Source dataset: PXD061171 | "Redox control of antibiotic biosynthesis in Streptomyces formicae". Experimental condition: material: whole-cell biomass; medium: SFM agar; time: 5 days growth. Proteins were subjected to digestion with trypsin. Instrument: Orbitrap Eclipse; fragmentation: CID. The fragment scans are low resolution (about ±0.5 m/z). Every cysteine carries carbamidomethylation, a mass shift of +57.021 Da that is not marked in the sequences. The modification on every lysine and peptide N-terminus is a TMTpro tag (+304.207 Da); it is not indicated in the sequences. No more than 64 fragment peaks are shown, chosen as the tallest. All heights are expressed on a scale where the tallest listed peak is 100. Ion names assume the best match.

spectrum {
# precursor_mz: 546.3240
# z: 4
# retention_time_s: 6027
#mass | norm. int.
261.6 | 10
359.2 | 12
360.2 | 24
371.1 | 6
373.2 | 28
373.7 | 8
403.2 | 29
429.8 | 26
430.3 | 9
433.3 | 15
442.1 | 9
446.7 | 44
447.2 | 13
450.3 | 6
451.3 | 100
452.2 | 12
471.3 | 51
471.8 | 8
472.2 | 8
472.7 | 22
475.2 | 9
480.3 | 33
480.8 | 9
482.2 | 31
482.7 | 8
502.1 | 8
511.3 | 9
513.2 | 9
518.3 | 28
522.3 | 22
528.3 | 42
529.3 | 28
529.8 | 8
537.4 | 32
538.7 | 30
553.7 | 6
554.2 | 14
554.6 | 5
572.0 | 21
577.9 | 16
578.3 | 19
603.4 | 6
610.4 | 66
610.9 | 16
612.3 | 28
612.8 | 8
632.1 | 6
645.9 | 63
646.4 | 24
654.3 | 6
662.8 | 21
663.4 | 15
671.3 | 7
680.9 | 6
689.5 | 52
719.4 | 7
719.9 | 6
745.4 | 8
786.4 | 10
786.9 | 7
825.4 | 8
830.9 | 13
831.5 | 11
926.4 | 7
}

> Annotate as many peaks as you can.
451.3 is y1; 522.3 is y2; 403.2 is y5(2+); 446.7 is y6(2+); 482.2 is y7(2+); 538.7 is y8(2+); 612.3 is y9(2+); 662.8 is y10(2+); 719.4 is y11(2+); 433.3 is b2; 745.4 is b5; 554.2 is b8(2+); 610.4 is b9(2+); 645.9 is b10(2+); 689.5 is b11(2+); 830.9 is b14(2+); 603.4 is y9-18(2+); 452.2 is y1+i

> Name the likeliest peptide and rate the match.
{"GAQALLTFLASPDAAK": 0.99}

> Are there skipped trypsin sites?
No, none.